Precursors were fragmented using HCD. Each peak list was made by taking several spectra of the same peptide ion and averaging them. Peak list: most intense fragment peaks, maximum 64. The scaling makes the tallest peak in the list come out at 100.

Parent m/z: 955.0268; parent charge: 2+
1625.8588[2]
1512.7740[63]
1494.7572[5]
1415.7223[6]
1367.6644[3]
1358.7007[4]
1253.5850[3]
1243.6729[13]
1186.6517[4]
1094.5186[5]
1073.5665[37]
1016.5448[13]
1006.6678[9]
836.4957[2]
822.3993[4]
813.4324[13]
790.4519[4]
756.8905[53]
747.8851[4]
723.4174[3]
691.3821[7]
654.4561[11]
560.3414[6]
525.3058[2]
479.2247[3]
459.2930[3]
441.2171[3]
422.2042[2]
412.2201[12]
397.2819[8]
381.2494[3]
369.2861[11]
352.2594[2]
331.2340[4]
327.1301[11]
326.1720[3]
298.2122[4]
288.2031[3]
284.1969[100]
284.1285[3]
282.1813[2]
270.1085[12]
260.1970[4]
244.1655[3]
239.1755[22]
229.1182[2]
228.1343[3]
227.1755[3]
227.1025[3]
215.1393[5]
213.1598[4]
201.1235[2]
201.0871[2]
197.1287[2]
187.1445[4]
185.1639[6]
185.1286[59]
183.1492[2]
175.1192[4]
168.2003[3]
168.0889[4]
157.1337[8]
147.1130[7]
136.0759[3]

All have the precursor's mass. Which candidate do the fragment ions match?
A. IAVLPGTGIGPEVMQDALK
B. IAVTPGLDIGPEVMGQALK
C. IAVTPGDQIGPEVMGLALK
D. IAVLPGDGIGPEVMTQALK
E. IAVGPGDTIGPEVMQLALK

Candidate D. Matched b and y ions per candidate: 12 for A, 8 for B, 7 for C, 21 for D and 7 for E.

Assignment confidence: 99%
Ion assignments: 284.20 (b3), 1512.77 (y15), 185.13 (b2), 756.89 (y15^2+), 1073.57 (y10), 1243.67 (y12), 1016.54 (y9), 813.43 (y16^2+), 270.11 (internal PGD), 327.13 (internal PGDG), 369.29 (a4), 397.28 (b4), 157.13 (a2), 691.38 (y6), 147.11 (y1), 1415.72 (y14), 185.16 (internal VL-28), 560.34 (y5), 1494.76 (y15-18), 747.89 (y15-18^2+), 213.16 (internal VL), 790.45 (y7), 260.20 (y2), 331.23 (y3), 1358.70 (y13), 1186.65 (y11), 326.17 (internal PEV), 227.10 (internal PE), 284.13 (internal GPE), 228.13 (internal GIG), 381.25 (internal AVLP), 459.29 (y4), 1625.86 (y16), 201.12 (internal EV-28), 836.50 (b9), 229.12 (internal EV)